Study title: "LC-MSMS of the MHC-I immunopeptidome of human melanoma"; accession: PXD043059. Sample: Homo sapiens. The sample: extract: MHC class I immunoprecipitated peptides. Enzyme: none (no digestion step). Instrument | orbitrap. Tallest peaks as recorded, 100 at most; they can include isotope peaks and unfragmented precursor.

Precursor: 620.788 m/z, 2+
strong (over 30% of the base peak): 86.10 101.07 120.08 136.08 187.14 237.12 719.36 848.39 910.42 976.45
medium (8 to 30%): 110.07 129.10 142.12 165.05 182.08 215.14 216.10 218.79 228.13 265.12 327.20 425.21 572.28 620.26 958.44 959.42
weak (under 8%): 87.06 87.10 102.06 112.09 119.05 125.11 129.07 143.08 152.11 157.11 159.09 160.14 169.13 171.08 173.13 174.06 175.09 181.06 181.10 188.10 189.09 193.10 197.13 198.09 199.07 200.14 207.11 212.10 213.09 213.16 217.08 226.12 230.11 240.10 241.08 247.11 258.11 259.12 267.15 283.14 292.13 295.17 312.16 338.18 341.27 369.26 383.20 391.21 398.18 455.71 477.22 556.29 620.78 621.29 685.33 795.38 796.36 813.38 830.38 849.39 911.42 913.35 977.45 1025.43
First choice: TYQEFFSRY, probability 99%
Chemical formula: C59H77N13O17; Calculated mass: 1239.5560 Da; Explained intensity: 53%; Bonds covered: 7 of 8; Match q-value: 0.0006; Protein's organism: Homo sapiens; Measured neutral mass: 1239.561 Da; Order not shown by the fragments: T1-Y2
Peak identities:
mz,ion
182.08,y1 +Y
338.18,y2 +R
425.21,y3 +S
572.28,y4 +F
719.36,y5 +F
848.39,y6 +E
976.45,y7 +Q
265.12,b2 +TY
830.38,y6-H2O
958.44,y7-H2O
959.42,y7-NH3
247.11,b2-H2O
237.12,a2
230.11,internal-QE-CO
240.10,internal-QE-H2O
258.11,internal-QE
292.13,internal-YQ
101.07,imm Q
102.06,imm E
112.09,imm R-NH3
120.08,imm F
136.08,imm Y
849.39,y6 isotope
977.45,y7 isotope